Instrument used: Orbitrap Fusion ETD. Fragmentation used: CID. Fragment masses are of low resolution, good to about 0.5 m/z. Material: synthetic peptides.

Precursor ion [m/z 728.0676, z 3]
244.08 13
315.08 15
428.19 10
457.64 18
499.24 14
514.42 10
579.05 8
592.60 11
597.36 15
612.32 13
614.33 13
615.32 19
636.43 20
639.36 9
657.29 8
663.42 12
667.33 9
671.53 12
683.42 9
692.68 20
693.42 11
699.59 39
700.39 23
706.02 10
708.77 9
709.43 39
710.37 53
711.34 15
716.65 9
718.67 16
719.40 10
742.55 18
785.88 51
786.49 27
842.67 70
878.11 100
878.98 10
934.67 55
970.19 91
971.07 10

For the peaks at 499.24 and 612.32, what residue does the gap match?
Gap: 113.08 | Match: leucine or isoleucine (L/I) | Residue mass: 113.08

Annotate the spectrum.
y9^2+: 579.05
y10^2+: 636.43
y12^2+: 742.55
y13^2+: 785.88
y14^2+: 842.67
y15^2+: 878.11
y16^2+: 934.67
y17^2+: 970.19
b2: 244.08
b3: 315.08
b4: 428.19
b5: 499.24
b6: 612.32
b13^2+: 683.42

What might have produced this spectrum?
DQALAISVLDELPRELFPR
Reliability: 99%

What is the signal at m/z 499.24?
m/z 499.24, ion b5, the first 5 residues (DQALA), charge 1+.

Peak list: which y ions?
y9, y10, y12, y13, y14, y15, y16 and y17.